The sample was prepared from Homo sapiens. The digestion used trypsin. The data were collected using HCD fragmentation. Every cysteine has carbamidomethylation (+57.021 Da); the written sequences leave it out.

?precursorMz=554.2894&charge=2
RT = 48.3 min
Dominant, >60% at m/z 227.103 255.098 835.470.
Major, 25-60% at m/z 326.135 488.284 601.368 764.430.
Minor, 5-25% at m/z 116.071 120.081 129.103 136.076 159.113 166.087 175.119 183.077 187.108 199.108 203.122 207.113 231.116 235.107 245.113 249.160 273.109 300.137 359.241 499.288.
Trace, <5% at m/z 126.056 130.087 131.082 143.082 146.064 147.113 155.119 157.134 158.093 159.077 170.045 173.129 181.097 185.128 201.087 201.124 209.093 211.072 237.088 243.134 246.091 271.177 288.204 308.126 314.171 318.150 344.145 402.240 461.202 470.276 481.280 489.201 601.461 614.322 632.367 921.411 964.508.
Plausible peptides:
- [Acetyl]-TEAYLEAIR [0.99]
Modifications: acetylation on the N-terminus
Monoisotopic mass: 1106.5608 Da
Error: +3.1 ppm
Bonds covered: 8 of 8
Protein's organism: Homo sapiens
Observed mass: 1106.564 Da
Fragment assignments: 255.098 b2-H2O | 835.470 y7 | 601.368 y5 | 764.430 y6 | 326.135 b3-H2O | 488.284 y4 | 175.119 y1 | 359.241 y3 | 136.076 imm Y | 207.113 internal-AY-CO | 245.113 a2 | 116.071 a1 | 273.109 b2 | 183.077 internal-EA-H2O | 235.107 internal-AY | 489.201 b4-H2O | 470.276 y4-H2O | 288.204 y2 | 314.171 internal-LEA | 158.093 y1-NH3 | 201.087 internal-EA | 964.508 y8 | 344.145 b3 | 271.177 y2-NH3 | 157.134 internal-AI-CO | 243.134 internal-LE | 185.128 internal-AI